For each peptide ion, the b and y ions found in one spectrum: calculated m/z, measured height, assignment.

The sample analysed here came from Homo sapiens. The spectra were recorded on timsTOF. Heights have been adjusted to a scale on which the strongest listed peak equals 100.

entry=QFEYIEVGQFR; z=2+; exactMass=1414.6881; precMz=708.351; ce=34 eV
# M/Z  Int.  Annotation
276.1343  68  b2
322.1874  21  y2
405.1768  87  b3
450.2459  93  y3
507.2674  75  y4
568.2402  100  b4
606.3358  76  y5
681.3243  56  b5
735.3784  56  y6
810.3668  27  b6
848.4625  81  y7
909.4352  28  b7
966.4567  45  b8
1011.5258  45  y8
1140.5684  59  y9
1287.6368  40  y10
$$$$

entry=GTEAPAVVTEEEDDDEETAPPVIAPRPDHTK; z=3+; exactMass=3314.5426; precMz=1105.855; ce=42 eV
# M/Z  Int.  Annotation
288.1190  28  b3
359.1561  23  b4
385.2194  18  y3
425.7301  100  y7(2+)
456.2089  15  b5
461.2487  31  y8(2+)
527.2460  31  b6
615.8513  45  y11(2+)
626.3144  43  b7
664.3777  55  y12(2+)
725.3828  50  b8
826.4305  37  b9
850.4530  80  y7
921.4901  23  y8
936.9761  34  y17(2+)
1052.0031  52  y19(2+)
1116.5244  29  y20(2+)
1230.6953  17  y11
1296.0908  30  y23(2+)
1327.7480  30  y12
1345.6250  23  y24(2+)
1395.1592  30  y25(2+)
1479.2042  72  y27(2+)
$$$$

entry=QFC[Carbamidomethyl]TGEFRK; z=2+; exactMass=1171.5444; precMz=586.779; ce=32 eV
# M/Z  Int.  Annotation
276.1343  28  b2
303.2139  76  y2
436.1649  28  b3
450.2823  67  y3
579.3250  70  y4
636.3464  100  y5
723.2767  37  b6
737.3940  37  y6
897.4247  68  y7
1044.4932  46  y8
$$$$

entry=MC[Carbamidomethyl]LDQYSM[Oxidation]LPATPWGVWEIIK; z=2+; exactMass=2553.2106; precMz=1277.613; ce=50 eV
# M/Z  Int.  Annotation
502.3235  100  y4
811.3113  75  b6
1127.6248  60  y9
1158.4628  57  b9
1396.7623  33  y12
$$$$

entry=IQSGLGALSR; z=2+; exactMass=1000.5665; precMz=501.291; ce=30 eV
# M/Z  Int.  Annotation
242.1499  50  b2
262.1510  100  y2
329.1819  42  b3
375.2350  53  y3
386.2034  30  b4
503.2936  26  y5
556.3090  58  b6
673.3992  63  y7
760.4312  91  y8
888.4897  87  y9
$$$$

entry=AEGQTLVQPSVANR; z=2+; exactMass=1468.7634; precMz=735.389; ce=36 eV
# M/Z  Int.  Annotation
258.1085  56  b3
360.1990  34  y3
386.1670  54  b4
459.2674  29  y4
487.2147  27  b5
546.2994  46  y5
600.2988  48  b6
643.3522  85  y6
699.3672  38  b7
771.4108  100  y7
827.4258  73  b8
870.4792  73  y8
983.5632  50  y9
1084.6110  30  y10
1110.5790  49  b11
1181.6161  20  b12
1269.6909  45  y12
$$$$

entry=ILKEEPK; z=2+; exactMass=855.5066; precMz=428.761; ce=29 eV
# M/Z  Int.  Annotation
244.1656  89  y2
373.2082  28  y3
484.3130  20  b4
502.2508  70  y4
613.3555  12  b5
630.3457  85  y5
710.4083  21  b6
743.4298  100  y6
$$$$

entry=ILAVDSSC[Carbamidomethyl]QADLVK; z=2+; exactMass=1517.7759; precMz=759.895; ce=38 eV
# M/Z  Int.  Annotation
227.1754  91  b2
246.1812  66  y2
298.2125  75  b3
359.2653  70  y3
397.2809  63  b4
474.2922  64  y4
512.3079  34  b5
545.3293  18  y5
599.3399  56  b6
673.3879  34  y6
686.3719  100  b7
833.4186  38  y7
920.4506  48  y8
974.4612  24  b9
1007.4826  47  y9
1045.4983  43  b10
1122.5095  64  y10
1160.5253  31  b11
1221.5780  44  y11
1292.6151  39  y12
1372.6777  17  b13
$$$$